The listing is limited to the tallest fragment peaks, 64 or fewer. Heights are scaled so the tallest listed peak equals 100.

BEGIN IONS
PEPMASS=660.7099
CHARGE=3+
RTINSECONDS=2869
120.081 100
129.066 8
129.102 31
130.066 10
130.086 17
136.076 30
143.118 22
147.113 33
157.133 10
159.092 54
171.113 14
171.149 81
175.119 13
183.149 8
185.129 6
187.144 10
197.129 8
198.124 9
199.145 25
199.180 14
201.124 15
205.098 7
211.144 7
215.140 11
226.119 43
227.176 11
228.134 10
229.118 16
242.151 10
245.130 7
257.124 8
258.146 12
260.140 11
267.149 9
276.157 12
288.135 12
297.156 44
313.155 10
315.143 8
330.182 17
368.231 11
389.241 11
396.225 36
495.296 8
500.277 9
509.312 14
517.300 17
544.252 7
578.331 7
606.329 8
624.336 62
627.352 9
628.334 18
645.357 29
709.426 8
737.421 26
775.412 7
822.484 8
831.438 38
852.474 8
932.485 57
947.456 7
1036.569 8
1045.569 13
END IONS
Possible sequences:
1. VVPQAVLDLLTWQQLEK 99%
Molecular formula: C92H150N22O26 | Precursor error: -0.7 ppm | Share of listed intensity explained: 53% | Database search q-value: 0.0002 | From protein: HECT domain E3 ubiquitin protein ligase 3 (HECTD3, A0A8V1A9U3) | Residues: 706-722 | Measured neutral mass: 1979.108 Da
Peaks accounted for: 129.102 = y1-18, 130.086 = y1-17, 147.113 = y1, 159.092 = immonium W, 171.149 = a2, 199.145 = b2, 258.146 = y2-18, 276.157 = y2, 297.156 = internal PQA, 389.241 = y3, 396.225 = internal VPQA, 495.296 = b5, 500.277 = y4-17, 509.312 = internal PQAVL, 517.300 = y4, 544.252 = internal TWQQ, 624.336 = internal PQAVLD, 627.352 = y5-18, 628.334 = y5-17, 645.357 = y5, 831.438 = y6, 932.485 = y7, 1045.569 = y8

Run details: The analysed material came from Gallus gallus. Experimental condition: material: enrichment culture cell pellet from caecal digesta; treatment: 13C-labelled myo-inositol, 1 mM; dose: 1 mM; time: 8 hour incubation; medium: anaerobic minimal medium, 39 °C. The peptides come from proteins digested with trypsin. The measurements used Q Exactive HF as the mass spectrometer and HCD for fragmentation.